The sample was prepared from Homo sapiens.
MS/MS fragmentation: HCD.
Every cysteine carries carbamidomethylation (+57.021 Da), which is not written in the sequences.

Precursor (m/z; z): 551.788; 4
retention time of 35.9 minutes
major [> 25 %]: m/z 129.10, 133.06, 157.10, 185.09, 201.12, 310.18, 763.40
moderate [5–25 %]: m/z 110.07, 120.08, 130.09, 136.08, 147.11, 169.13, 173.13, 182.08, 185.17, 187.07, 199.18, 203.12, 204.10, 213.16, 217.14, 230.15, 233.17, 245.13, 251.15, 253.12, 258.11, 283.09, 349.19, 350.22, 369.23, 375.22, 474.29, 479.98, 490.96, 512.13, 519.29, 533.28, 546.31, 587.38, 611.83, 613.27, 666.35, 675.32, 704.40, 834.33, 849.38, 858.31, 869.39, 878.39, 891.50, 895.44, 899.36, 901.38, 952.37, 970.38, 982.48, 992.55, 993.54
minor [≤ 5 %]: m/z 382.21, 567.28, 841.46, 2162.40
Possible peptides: {"SPSFHNQAIMVTKPVQEYK": 0.99}
PTMs: none | Chemical formula: C99H154N26O29S | Share of listed intensity explained: 41% | Protein: A-kinase anchor protein 11 (AKAP11, Q9UKA4) | Residues: 743-761 | Species: Homo sapiens | Observed mass: 2203.123 Da | Residues whose order the peaks leave open: S1-P2, S3-A8, Q16-E17
What each peak is:
ion	m/z
imm(H)	110.07
imm(F)	120.08
y1-H2O	129.10
y1-NH3	130.09
imm(Y)	136.08
y1	147.11
a2	157.10
b2	185.09
y2	310.18
y6++	382.21
y9++	546.31
y4	567.28
y10++	611.83
y5	666.35
y6	763.40
b8	869.39
y7	891.50
b9	982.48
y8	992.55
y8 isotope	993.54